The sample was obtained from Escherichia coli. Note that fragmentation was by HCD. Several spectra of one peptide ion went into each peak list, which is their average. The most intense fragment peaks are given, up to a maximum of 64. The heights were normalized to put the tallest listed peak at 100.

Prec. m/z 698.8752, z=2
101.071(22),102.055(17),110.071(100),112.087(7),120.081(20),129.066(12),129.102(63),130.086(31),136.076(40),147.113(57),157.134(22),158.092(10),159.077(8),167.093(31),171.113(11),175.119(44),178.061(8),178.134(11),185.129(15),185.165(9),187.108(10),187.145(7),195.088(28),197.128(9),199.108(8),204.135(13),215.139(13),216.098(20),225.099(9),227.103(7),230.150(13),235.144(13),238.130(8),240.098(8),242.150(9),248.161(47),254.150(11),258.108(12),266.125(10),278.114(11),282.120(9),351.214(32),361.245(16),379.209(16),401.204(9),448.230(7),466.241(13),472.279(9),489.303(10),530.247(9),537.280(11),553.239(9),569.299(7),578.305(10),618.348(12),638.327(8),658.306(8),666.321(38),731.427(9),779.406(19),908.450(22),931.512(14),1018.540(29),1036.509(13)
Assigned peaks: {"147.11": "y1 +K", "248.16": "y2 +T", "361.25": "y3 +L", "489.30": "y4 +Q", "618.35": "y5 +E", "731.43": "y6 +I", "931.51": "y8 +AE", "1018.54": "y9 +S", "578.31": "y10++ +H", "185.13": "b2 +LA", "242.15": "b3 +G", "379.21": "b4 +H", "466.24": "b5 +S", "537.28": "b6 +A", "666.32": "b7 +E", "779.41": "b8 +I", "908.45": "b9 +E", "1036.51": "b10 +Q", "129.10": "y1-H2O", "130.09": "y1-NH3", "230.15": "y2-H2O", "472.28": "y4-NH3", "569.30": "y10-H2O++", "448.23": "b5-H2O", "157.13": "a2", "351.21": "a4", "638.33": "a7", "129.07": "internal AG", "159.08": "internal SA", "167.09": "internal GH-CO", "187.15": "internal LT-CO", "195.09": "internal GH", "197.13": "internal LT-H2O", "215.14": "internal LT", "225.10": "internal HS", "240.10": "internal EQ-H2O", "258.11": "internal EQ", "266.13": "internal AGH", "282.12": "internal GHS", "401.20": "internal SAEI", "101.07": "imm. Q", "102.06": "imm. E", "110.07": "imm. H"}
Proposed peptide: LAGHSAEIEQLTK - very strong
Mods: none
Chemical formula: C60H101N17O21
Monoisotopic mass: 1395.7358 Da
Intensity explained: 75%
Bonds covered: 11 of 12
From protein: Outer membrane protein assembly factor BamA (bamA, P0A940)
Species: Escherichia coli
Residues the ladder does not order: L1-A2